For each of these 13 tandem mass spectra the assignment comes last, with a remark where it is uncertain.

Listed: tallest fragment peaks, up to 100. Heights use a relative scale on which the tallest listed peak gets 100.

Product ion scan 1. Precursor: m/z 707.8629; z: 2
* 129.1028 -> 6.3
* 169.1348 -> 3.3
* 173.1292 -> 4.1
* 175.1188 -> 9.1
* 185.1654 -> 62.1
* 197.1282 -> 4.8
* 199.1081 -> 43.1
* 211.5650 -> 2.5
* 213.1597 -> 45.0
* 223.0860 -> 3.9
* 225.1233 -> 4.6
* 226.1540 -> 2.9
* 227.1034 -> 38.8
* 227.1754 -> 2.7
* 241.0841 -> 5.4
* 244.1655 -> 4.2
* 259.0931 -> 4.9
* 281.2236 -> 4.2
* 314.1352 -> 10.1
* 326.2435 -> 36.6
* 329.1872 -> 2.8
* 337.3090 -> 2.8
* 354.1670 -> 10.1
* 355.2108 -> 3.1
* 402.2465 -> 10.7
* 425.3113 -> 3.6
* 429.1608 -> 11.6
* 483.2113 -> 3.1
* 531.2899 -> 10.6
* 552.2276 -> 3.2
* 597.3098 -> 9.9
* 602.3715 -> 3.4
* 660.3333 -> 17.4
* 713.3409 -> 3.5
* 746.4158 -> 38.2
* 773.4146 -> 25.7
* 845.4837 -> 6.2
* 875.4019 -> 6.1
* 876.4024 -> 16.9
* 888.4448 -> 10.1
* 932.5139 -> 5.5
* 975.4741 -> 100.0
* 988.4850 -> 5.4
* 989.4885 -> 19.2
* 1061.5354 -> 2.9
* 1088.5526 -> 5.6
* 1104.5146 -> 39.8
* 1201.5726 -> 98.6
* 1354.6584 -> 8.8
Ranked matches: {"[-17.0265]-QLEESVGSADKLR": "90%"}
Mods: cyclisation to pyroglutamate on the N-terminus
Precursor mass error: +0.9 ppm
Precursor neutral mass: 1413.711 Da
Fragment ions: 175.1188 = y1, 197.1282 = a2, 225.1233 = b2, 354.1670 = b3, 483.2113 = b4, 531.2899 = y10++, 552.2276 = b5-H2O, 602.3715 = y5, 746.4158 = y7, 845.4837 = y8, 932.5139 = y9

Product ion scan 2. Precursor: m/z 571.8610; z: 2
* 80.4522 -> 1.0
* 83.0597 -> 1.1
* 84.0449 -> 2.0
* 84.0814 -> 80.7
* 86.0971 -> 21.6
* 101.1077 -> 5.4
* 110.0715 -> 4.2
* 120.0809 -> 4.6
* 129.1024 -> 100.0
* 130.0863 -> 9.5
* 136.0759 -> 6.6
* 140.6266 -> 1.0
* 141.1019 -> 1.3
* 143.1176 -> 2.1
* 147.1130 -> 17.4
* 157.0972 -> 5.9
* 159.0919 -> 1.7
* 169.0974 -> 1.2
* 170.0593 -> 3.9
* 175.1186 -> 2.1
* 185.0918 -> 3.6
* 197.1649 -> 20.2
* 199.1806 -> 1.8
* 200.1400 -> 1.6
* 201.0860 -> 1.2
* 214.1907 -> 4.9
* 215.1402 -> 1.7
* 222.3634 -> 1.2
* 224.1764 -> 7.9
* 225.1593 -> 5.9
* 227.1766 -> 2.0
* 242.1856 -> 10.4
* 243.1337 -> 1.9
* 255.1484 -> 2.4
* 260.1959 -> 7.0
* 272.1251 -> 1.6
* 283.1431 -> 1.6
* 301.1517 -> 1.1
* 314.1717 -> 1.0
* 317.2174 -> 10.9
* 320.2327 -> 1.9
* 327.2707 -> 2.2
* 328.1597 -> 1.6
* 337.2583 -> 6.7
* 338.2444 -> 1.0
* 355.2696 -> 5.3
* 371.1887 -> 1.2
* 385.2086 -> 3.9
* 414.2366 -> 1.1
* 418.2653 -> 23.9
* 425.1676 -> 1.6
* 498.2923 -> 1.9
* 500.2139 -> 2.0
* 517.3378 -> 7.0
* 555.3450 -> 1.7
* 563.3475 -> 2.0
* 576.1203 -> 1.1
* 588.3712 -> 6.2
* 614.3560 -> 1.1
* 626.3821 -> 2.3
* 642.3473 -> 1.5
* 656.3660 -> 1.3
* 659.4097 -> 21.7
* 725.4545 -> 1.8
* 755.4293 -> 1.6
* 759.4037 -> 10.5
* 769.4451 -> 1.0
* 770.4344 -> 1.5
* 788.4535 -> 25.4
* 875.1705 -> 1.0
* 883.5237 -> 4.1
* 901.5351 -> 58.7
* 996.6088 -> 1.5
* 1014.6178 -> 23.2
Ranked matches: {"KLLEAAVTGLK": "99%"}
Mods: none
Precursor mass error: +0.3 ppm
Precursor neutral mass: 1141.707 Da
Fragment ions: 84.0449 = immonium E-H2O, 84.0814 = immonium K-NH3, 86.0971 = immonium L/I, 101.1077 = a1, 129.1024 = y1-H2O, 130.0863 = y1-NH3, 147.1130 = y1, 199.1806 = int(LL-CO), 201.0860 = int(EA), 214.1907 = a2, 215.1402 = int(LE-CO), 224.1764 = b2-H2O, 225.1593 = b2-NH3, 227.1766 = int(LL), 242.1856 = b2, 243.1337 = int(LE), 260.1959 = y2, 272.1251 = int(EAA), 314.1717 = int(LEA), 317.2174 = y3, 327.2707 = a3, 337.2583 = b3-H2O, 338.2444 = b3-NH3, 355.2696 = b3, 385.2086 = int(LEAA), 418.2653 = y4, 517.3378 = y5, 555.3450 = b5, 563.3475 = prec-NH3++, 588.3712 = y6, 626.3821 = b6, 659.4097 = y7, 725.4545 = b7, 770.4344 = y8-H2O, 788.4535 = y8, 883.5237 = b9, 901.5351 = y9, 996.6088 = b10, 1014.6178 = y10

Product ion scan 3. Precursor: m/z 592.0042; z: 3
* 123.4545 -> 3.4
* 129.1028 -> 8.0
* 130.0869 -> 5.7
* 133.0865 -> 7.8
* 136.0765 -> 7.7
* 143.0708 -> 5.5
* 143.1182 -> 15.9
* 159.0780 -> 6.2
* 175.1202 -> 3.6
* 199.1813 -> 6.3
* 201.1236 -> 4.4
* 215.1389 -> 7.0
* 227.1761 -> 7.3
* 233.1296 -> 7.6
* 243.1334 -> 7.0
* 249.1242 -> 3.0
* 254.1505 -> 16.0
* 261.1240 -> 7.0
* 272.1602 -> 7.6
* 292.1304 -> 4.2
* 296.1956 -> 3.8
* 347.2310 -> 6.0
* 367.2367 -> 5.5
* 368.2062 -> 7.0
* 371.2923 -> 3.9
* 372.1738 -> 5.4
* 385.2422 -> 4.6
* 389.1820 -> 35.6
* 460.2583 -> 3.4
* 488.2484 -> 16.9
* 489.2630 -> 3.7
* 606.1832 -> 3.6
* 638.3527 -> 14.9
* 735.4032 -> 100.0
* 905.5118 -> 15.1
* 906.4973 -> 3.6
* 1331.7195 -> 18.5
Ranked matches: {"ASILLEELGLPYQVTK": "90%"}
Mods: none
Precursor mass error: -0.9 ppm
Protein: Glutathione S-transferase GstA (BJF96_g10064, A0A2J8D5A3)
Taxon: Verticillium dahliae
Precursor neutral mass: 1772.991 Da
Fragment ions: 129.1028 = y1-H2O, 130.0869 = y1-NH3, 136.0765 = immonium Y, 159.0780 = b2, 199.1813 = int(IL-CO), 201.1236 = int(SI), 215.1389 = int(LE-CO), 227.1761 = int(IL), 233.1296 = int(PY-CO), 243.1334 = int(LE), 254.1505 = b3-H2O, 261.1240 = int(PY), 272.1602 = b3, 292.1304 = int(YQ), 347.2310 = y3, 367.2367 = b4-H2O, 368.2062 = y6++, 385.2422 = b4, 389.1820 = int(PYQ), 488.2484 = int(PYQV), 638.3527 = y5, 735.4032 = y6, 905.5118 = y8

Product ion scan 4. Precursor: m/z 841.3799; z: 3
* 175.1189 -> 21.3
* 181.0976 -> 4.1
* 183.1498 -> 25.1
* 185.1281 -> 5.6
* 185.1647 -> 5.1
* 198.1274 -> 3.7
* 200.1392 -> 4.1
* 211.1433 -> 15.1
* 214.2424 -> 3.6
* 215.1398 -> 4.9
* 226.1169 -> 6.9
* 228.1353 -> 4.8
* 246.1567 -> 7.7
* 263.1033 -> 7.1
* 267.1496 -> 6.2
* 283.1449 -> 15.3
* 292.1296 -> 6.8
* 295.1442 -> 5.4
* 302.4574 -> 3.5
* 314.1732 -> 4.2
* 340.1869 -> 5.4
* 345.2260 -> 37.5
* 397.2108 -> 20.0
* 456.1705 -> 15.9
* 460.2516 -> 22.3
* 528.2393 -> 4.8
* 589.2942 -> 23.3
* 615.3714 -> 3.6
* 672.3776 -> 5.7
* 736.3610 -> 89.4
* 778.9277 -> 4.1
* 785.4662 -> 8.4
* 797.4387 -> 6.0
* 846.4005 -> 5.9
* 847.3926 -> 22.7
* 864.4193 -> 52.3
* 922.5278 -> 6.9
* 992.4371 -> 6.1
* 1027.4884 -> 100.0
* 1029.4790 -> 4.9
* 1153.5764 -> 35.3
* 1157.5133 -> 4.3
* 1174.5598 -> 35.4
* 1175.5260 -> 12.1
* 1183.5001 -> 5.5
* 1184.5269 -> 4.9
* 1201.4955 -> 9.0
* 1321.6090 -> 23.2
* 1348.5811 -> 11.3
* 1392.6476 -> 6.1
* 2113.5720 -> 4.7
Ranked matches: {"GASGGPTPQDDFAFFYQFEDVAR": "99%"}
Mods: none
Precursor mass error: -0.3 ppm
Protein: Uncharacterized protein (BJF96_g5320, A0A444RW56)
Taxon: Verticillium dahliae
Precursor neutral mass: 2521.118 Da
Fragment ions: 175.1189 = y1, 226.1169 = int(PQ), 246.1567 = y2, 263.1033 = int(DF), 267.1496 = int(FF-CO), 292.1296 = int(YQ), 295.1442 = int(FF), 345.2260 = y3, 456.1705 = int(PQDD), 460.2516 = y4, 528.2393 = b7, 589.2942 = y5, 736.3610 = y6, 846.4005 = y7-H2O, 847.3926 = y7-NH3, 864.4193 = y7, 1027.4884 = y8, 1157.5133 = y9-NH3, 1174.5598 = y9, 1183.5001 = b13-H2O, 1201.4955 = b13, 1321.6090 = y10, 1348.5811 = b14, 1392.6476 = y11

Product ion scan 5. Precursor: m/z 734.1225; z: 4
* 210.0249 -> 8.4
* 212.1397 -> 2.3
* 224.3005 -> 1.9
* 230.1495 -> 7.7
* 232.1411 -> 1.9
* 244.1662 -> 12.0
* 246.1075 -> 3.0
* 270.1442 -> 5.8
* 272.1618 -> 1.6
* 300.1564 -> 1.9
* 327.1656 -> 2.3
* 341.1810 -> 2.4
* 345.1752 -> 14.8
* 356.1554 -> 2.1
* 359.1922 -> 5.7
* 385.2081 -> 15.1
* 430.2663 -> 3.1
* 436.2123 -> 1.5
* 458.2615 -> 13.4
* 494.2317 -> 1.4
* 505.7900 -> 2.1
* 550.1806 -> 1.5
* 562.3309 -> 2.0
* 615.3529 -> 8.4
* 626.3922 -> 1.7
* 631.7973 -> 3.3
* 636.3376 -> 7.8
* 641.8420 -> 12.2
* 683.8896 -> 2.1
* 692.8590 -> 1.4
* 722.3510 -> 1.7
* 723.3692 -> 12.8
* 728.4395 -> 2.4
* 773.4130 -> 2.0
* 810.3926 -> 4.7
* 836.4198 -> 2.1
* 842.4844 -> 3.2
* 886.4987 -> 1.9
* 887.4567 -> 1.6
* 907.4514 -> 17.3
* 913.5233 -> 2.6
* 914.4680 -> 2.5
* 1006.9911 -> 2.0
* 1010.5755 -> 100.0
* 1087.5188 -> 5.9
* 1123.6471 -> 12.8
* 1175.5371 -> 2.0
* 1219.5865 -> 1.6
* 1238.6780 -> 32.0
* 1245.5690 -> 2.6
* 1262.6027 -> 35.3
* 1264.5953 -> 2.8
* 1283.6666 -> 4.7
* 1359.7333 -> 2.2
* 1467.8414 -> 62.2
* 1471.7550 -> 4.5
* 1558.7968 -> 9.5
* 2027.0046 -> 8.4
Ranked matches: {"LSSALIAEHGKDIQHAPGSNPSSGFSTPK": "90%"}
Mods: none
Precursor mass error: -2.4 ppm
Protein: Activator of Hsp90 ATPase AHSA1-like N-terminal domain-containing protein (BJF96_g2998, A0A2J8EUH5)
Taxon: Verticillium dahliae
Precursor neutral mass: 2932.461 Da
Fragment ions: 244.1662 = y2, 246.1075 = int(SSA), 270.1442 = b3-H2O, 272.1618 = int(SAL), 341.1810 = b4-H2O, 356.1554 = int(PGSN), 359.1922 = b4, 494.2317 = int(DIQH), 631.7973 = y13++, 636.3376 = y6, 723.3692 = y7, 810.3926 = y8, 907.4514 = y9, 1245.5690 = y13-NH3, 1262.6027 = y13, 2027.0046 = b20

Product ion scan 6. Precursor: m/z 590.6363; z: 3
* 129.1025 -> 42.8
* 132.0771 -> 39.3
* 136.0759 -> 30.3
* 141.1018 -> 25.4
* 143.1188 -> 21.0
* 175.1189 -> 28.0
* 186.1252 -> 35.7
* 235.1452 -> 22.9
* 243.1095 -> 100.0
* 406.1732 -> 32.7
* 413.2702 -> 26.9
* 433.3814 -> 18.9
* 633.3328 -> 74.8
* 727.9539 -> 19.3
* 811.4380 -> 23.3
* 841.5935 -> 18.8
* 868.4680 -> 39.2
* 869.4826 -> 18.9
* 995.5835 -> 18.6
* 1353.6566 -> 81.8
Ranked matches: {"NQYVPGSGVGHELKER": "90%"}
Mods: none
Precursor mass error: +0.8 ppm
Precursor neutral mass: 1768.887 Da
Fragment ions: 136.0759 = immonium Y, 175.1189 = y1, 243.1095 = b2, 406.1732 = b3, 633.3328 = y12++, 811.4380 = y6, 868.4680 = y7

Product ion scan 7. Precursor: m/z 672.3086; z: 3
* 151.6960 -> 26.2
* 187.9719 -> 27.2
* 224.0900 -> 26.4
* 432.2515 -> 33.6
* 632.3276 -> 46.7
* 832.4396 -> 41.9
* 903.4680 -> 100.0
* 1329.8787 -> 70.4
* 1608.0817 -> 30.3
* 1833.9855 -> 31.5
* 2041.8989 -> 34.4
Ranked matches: {"VYDDEDDFIASLEAGDIK": "60%"}
Precursor neutral mass: 2013.904 Da
Fragment ions: 432.2515 = y4, 632.3276 = y6, 832.4396 = y8, 903.4680 = y9

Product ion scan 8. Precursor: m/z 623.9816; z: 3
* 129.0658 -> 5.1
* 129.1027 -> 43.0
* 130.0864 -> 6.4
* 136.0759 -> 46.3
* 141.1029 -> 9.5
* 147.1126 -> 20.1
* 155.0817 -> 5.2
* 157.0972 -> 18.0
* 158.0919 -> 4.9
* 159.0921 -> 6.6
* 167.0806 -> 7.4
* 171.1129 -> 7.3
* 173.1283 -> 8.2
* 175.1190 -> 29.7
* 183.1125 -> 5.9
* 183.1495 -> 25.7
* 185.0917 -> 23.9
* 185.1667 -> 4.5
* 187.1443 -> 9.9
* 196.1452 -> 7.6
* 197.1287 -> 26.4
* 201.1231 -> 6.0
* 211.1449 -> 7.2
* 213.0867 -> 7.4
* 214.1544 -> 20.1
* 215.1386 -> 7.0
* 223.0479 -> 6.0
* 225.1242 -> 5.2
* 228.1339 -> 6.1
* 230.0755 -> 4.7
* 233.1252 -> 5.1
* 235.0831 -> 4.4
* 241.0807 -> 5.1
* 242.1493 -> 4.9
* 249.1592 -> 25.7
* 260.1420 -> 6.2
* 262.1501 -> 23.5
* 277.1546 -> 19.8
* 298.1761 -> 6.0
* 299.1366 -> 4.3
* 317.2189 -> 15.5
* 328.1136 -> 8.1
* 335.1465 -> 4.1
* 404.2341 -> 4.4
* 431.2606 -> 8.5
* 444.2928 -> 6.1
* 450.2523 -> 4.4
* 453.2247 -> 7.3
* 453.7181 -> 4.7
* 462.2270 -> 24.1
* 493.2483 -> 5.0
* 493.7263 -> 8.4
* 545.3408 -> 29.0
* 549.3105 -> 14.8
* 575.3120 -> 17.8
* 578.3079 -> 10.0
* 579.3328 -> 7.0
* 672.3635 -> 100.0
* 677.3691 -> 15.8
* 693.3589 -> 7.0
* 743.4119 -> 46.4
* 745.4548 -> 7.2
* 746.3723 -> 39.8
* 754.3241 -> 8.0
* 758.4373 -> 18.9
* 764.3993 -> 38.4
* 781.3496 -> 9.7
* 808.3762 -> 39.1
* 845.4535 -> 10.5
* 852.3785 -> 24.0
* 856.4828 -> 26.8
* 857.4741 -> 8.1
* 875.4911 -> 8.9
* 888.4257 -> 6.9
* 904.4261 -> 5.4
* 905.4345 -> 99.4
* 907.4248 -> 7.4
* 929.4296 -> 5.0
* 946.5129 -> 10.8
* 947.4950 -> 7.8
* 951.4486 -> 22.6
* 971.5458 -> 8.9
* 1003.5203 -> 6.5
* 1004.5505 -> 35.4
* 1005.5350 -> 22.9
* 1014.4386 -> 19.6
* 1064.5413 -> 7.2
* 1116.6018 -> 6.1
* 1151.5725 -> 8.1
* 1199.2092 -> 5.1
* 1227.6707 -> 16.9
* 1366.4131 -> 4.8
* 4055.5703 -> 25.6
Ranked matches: {"GPFNSHNPYIAPIAESR": "99%"}
Mods: none
Precursor mass error: +3.2 ppm
Protein: NADPH--cytochrome P450 reductase (cprA, A0A2J8E589)
Taxon: Verticillium dahliae
Precursor neutral mass: 1868.923 Da
Fragment ions: 136.0759 = immonium Y, 155.0817 = b2, 158.0919 = y1-NH3, 175.1190 = y1, 262.1501 = y2, 462.2270 = y4, 575.3120 = y5, 672.3635 = y6, 743.4119 = y7, 754.3241 = b7, 856.4828 = y8, 1014.4386 = b9, 1116.6018 = y10

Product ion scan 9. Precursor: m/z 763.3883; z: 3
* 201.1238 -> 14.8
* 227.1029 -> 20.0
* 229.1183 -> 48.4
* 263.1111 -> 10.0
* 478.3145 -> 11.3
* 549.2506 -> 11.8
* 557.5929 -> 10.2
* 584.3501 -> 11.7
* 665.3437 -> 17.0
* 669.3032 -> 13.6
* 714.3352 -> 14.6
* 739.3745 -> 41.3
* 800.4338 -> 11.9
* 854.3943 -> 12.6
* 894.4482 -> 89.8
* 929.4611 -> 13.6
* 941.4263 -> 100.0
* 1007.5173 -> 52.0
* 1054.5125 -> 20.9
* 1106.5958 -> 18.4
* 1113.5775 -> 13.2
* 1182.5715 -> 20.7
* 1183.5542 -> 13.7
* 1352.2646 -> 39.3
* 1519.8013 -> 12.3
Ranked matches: {"RPYTFTQLVQLSDGSTFTAR": "90%"}
Mods: none
Precursor mass error: -7.3 ppm
Protein: Ribosomal protein bL31m N-terminal domain-containing protein (BJF96_g10071, A0A2J8FQR6)
Taxon: Verticillium dahliae
Precursor neutral mass: 2287.143 Da
Fragment ions: 201.1238 = int(LS), 665.3437 = b5, 739.3745 = y7, 854.3943 = y8, 894.4482 = b7, 941.4263 = y9, 1007.5173 = b8, 1054.5125 = y10, 1106.5958 = b9, 1182.5715 = y11

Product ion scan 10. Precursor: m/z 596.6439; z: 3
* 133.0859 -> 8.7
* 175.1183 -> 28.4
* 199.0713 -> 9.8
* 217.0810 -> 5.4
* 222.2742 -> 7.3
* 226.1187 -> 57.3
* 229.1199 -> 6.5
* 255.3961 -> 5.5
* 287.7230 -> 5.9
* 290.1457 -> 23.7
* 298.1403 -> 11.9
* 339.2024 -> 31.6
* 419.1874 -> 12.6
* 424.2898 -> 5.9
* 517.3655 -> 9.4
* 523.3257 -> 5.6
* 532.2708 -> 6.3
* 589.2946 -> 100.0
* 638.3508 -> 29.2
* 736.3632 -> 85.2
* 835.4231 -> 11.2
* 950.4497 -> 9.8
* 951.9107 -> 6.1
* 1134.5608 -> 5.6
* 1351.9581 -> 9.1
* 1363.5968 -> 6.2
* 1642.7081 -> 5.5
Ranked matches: {"DTVPQLLADVFGIEDR": "99%"}
Mods: none
Precursor mass error: -0.1 ppm
Protein: Protein transport protein SEC24 (BJF96_g10004, A0A2J8DY81)
Taxon: Verticillium dahliae
Precursor neutral mass: 1786.910 Da
Fragment ions: 175.1183 = y1, 199.0713 = b2-H2O, 217.0810 = b2, 226.1187 = int(PQ), 290.1457 = y2, 298.1403 = b3-H2O, 339.2024 = int(PQL), 419.1874 = y3, 523.3257 = int(PQLLA), 532.2708 = y4, 589.2946 = y5, 638.3508 = int(PQLLAD), 736.3632 = y6, 835.4231 = y7, 950.4497 = y8, 1134.5608 = y10

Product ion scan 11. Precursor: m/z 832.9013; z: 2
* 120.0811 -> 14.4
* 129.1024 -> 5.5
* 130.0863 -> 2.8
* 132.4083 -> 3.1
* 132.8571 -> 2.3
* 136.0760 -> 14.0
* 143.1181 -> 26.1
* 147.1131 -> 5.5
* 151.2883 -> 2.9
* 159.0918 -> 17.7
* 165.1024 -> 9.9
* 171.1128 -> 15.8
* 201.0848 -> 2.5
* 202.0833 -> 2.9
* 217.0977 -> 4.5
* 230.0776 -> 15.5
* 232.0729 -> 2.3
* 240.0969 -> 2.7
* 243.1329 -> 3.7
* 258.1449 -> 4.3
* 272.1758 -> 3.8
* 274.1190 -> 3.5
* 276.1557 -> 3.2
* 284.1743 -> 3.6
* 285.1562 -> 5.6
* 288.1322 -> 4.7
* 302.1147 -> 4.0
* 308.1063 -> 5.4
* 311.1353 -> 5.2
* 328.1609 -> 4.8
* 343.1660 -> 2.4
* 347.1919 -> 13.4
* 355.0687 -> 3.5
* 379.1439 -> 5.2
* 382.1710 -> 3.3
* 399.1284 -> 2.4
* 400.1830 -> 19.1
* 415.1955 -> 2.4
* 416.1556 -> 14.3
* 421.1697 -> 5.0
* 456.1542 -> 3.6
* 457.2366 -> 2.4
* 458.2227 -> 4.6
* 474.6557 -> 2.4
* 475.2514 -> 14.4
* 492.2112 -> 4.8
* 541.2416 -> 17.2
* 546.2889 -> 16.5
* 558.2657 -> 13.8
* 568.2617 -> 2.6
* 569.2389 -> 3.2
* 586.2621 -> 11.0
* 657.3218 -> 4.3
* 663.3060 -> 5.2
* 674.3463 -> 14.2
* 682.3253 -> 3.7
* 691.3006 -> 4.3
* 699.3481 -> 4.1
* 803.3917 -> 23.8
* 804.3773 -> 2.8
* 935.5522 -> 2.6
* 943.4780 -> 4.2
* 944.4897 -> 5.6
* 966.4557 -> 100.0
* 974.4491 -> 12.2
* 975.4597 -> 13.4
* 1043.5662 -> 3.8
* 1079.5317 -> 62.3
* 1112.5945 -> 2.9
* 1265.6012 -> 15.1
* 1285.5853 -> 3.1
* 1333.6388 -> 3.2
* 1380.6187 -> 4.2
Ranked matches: {"GLNDWIYEQAQAEK": "99%"}
Mods: none
Precursor mass error: +2.3 ppm
Protein: Protein PBDC1 homolog (BJF96_g1215, A0A2J8E799)
Taxon: Verticillium dahliae
Precursor neutral mass: 1663.788 Da
Fragment ions: 129.1024 = y1-H2O, 130.0863 = y1-NH3, 136.0760 = immonium Y, 143.1181 = a2, 147.1131 = y1, 159.0918 = immonium W, 171.1128 = b2, 202.0833 = int(ND-CO), 230.0776 = int(ND), 258.1449 = y2-H2O, 274.1190 = int(DW-CO), 276.1557 = y2, 285.1562 = b3, 302.1147 = int(DW), 328.1609 = int(QAQ), 347.1919 = y3, 382.1710 = b4-H2O, 400.1830 = b4, 415.1955 = int(DWI), 416.1556 = int(NDW), 421.1697 = int(YEQ), 457.2366 = y4-H2O, 458.2227 = y4-NH3, 475.2514 = y4, 492.2112 = int(YEQA), 546.2889 = y5, 558.2657 = a5, 569.2389 = b5-NH3, 586.2621 = b5, 657.3218 = y6-NH3, 674.3463 = y6, 682.3253 = b6-NH3, 699.3481 = b6, 803.3917 = y7, 966.4557 = y8, 1079.5317 = y9

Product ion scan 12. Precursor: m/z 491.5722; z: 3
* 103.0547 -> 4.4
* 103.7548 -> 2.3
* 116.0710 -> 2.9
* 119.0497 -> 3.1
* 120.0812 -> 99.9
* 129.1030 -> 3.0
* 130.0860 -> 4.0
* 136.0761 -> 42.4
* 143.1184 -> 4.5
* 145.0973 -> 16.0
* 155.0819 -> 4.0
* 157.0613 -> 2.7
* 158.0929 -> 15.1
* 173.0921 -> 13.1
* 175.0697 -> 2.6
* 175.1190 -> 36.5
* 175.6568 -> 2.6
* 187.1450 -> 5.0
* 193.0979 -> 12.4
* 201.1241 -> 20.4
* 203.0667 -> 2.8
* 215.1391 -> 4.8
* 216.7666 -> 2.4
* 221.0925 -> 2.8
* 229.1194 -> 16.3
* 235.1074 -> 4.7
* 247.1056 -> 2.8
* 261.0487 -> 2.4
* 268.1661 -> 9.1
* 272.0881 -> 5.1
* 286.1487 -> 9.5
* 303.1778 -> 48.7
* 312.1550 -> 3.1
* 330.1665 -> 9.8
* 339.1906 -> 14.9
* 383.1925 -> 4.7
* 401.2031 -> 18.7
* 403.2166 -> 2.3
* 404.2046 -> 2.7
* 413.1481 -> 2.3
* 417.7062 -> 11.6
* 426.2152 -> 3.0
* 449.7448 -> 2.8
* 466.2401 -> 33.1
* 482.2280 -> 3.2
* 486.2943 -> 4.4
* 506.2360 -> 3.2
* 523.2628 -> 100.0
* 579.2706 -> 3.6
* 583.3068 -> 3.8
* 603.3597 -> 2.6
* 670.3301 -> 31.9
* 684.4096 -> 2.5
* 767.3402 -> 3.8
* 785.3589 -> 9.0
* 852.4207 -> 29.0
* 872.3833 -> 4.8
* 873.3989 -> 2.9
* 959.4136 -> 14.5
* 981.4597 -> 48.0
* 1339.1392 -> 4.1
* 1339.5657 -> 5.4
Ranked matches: {"ATLDISSDFGYGAR": "99%"}
Mods: none
Precursor mass error: +0.3 ppm
Precursor neutral mass: 1471.695 Da
Fragment ions: 120.0812 = immonium F, 136.0761 = immonium Y, 145.0973 = a2, 155.0819 = b2-H2O, 157.0613 = int(SS-H2O), 158.0929 = y1-NH3, 173.0921 = b2, 175.0697 = int(SS), 175.1190 = y1, 187.1450 = int(TL-CO), 193.0979 = int(GY-CO), 201.1241 = int(IS), 203.0667 = int(SD), 215.1391 = int(TL), 221.0925 = int(GY), 229.1194 = int(LD), 268.1661 = b3-H2O, 286.1487 = y3-NH3, 303.1778 = y3, 312.1550 = int(TLD-H2O), 330.1665 = int(TLD), 383.1925 = b4-H2O, 401.2031 = b4, 466.2401 = y4, 506.2360 = y5-NH3, 523.2628 = y5, 583.3068 = b6-H2O, 670.3301 = y6, 767.3402 = y7-H2O, 785.3589 = y7, 872.3833 = y8, 959.4136 = y9

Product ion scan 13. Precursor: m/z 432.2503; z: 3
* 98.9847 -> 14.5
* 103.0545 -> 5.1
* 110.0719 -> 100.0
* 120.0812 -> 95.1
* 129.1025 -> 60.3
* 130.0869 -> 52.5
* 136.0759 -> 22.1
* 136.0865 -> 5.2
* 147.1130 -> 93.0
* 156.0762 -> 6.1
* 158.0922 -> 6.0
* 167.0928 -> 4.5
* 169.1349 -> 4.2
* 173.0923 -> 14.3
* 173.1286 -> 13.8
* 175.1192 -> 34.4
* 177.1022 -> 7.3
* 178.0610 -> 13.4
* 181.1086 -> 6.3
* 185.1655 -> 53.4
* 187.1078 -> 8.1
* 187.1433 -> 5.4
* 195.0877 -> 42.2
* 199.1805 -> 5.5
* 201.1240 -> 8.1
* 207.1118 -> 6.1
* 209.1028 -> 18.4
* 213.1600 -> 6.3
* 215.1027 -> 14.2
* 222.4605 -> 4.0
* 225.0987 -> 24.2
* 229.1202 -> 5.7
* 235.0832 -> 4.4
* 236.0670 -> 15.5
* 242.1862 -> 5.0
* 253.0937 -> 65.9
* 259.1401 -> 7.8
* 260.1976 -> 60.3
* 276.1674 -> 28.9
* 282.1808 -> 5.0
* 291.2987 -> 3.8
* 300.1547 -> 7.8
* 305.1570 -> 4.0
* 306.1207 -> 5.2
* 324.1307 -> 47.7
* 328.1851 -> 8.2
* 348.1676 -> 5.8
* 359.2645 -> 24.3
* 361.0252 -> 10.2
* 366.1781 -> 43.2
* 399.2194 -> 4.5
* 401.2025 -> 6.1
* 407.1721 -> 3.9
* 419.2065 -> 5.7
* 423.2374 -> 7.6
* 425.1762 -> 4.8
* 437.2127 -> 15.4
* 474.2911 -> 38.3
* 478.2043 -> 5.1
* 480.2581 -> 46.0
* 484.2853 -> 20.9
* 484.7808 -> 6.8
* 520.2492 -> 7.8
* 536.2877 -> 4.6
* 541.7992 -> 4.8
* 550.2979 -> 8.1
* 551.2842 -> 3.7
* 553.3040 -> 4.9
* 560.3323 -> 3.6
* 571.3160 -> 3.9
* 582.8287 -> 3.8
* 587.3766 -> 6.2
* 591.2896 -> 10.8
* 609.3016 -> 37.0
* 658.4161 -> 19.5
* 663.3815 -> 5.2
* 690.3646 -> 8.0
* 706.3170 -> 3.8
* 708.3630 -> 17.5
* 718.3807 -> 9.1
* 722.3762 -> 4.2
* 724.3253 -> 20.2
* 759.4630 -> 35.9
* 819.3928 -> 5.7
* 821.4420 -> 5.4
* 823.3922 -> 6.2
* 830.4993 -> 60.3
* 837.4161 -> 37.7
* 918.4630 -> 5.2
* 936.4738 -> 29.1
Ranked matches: {"VLDHATALDVLK": "99%"}
Mods: none
Precursor mass error: -0.1 ppm
Protein: Inosine-5'-monophosphate dehydrogenase (BJF96_g4353, A0A444S9X2)
Taxon: Verticillium dahliae
Precursor neutral mass: 1293.729 Da
Fragment ions: 110.0719 = immonium H, 129.1025 = y1-H2O, 130.0869 = y1-NH3, 147.1130 = y1, 185.1655 = a2, 213.1600 = b2, 242.1862 = y2-H2O, 260.1976 = y2, 300.1547 = int(ALD), 324.1307 = int(DHA), 328.1851 = b3, 359.2645 = y3, 366.1781 = int(LDH), 401.2025 = int(TALD), 425.1762 = int(DHAT), 437.2127 = int(LDHA), 474.2911 = y4, 484.2853 = y9++, 536.2877 = b5, 541.7992 = y10++, 587.3766 = y5, 658.4161 = y6, 690.3646 = b7-H2O, 708.3630 = b7, 759.4630 = y7, 821.4420 = b8, 830.4993 = y8, 918.4630 = b9-H2O, 936.4738 = b9

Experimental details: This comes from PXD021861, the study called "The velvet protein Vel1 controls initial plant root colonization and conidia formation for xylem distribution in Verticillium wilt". Sample: Verticillium dahliae JR2. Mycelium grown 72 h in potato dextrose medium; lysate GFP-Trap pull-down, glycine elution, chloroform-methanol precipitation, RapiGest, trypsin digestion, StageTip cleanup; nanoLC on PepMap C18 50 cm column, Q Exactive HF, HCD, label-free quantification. Protease for the digest: trypsin. The instrument used was Q Exactive HF. Charge deconvolution was applied to those fragments whose charge was readable.